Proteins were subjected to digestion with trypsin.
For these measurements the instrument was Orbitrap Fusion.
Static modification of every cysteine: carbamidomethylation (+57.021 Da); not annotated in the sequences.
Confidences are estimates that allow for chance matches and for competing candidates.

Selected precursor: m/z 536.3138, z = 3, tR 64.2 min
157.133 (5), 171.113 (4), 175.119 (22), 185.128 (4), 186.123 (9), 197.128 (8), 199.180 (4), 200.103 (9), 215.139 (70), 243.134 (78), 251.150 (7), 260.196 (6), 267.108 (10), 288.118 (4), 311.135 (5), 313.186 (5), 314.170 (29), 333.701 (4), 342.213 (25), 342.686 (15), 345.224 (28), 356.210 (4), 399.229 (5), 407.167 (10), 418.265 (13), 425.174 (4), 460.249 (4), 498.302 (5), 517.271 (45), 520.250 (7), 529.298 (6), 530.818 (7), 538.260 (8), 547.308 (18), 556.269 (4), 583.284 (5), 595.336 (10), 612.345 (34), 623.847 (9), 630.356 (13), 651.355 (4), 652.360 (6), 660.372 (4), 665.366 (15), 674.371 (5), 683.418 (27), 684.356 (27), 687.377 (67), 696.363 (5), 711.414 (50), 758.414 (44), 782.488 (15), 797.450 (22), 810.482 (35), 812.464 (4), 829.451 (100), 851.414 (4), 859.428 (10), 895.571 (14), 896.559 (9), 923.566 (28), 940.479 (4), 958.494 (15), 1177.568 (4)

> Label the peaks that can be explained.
{"260.20": "y(2) +LK", "418.27": "y(4) +GT", "547.31": "y(5) +E", "342.69": "y(6)++ +H", "797.45": "y(7) +I", "399.23": "y(7)++", "498.30": "b(4)", "612.35": "b(5) +N", "711.41": "b(6) +V", "356.21": "b(6)++", "810.48": "b(7) +V", "923.57": "b(8) +I", "530.82": "b(9)++ +H", "595.34": "b(10)++ +E", "623.85": "b(11)++ +G", "674.37": "b(12)++ +T", "529.30": "y(5)-H2O", "665.37": "b(12)-H2O++", "199.18": "a(2)", "683.42": "a(6)", "782.49": "a(7)", "895.57": "a(8)", "288.12": "int. EGT", "313.19": "int. NVV", "425.17": "int. HEGT"}

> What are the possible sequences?
* LLRDNVVIHEGTLK (99%)
Another precursor seems to contribute: LEAAGLGDAVR [z=2] - y(1) 175.12, b(2) 243.13, b(3) 314.17, y(3) 345.22, y(4) 460.25, y(5) 517.27, y(6) 630.36, y(7) 687.38, y(8) 758.41, y(9) 829.45, y(10) 958.49